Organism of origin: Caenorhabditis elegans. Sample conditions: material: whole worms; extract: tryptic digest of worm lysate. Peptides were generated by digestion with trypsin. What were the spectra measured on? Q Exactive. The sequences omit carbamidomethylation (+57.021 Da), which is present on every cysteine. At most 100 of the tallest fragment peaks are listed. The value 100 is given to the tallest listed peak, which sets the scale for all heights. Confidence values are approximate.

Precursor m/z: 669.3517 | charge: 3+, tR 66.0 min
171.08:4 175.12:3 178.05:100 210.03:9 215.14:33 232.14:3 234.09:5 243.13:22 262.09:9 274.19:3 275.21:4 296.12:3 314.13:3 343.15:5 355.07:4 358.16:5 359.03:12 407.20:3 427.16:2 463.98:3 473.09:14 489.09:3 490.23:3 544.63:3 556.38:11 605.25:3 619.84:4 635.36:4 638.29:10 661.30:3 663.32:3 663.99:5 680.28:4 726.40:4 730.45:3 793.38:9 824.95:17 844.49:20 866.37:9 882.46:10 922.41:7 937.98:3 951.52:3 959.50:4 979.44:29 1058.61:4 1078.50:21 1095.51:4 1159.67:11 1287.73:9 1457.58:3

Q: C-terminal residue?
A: The residue is lysine (K).

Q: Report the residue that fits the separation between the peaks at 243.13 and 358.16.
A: The interval measures 115.03 and matches aspartate (D), residue mass 115.03.

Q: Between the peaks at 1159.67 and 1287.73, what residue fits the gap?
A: The gap comes to 128.06. The residue that fits is glutamine (Q), residue mass 128.06.

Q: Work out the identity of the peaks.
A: 215.14 = a2, 243.13 = b2, 275.21 = y2, 296.12 = int(DPT-H2O), 314.13 = int(DPT), 358.16 = b3, 490.23 = int(PTYQ), 556.38 = y5, 635.36 = y12-H2O++, 730.45 = y7, 824.95 = y15++, 844.49 = y8, 882.46 = y16++, 937.98 = y17-H2O++, 1058.61 = y10, 1159.67 = y11, 1287.73 = y12

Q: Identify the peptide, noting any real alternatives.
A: LEDPTYQTTINSSPALKK - 99%

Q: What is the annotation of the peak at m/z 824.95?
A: The m/z 824.95 peak is y15++, meaning the last 15 residues (PTYQTTINSSPALKK), charge 2+.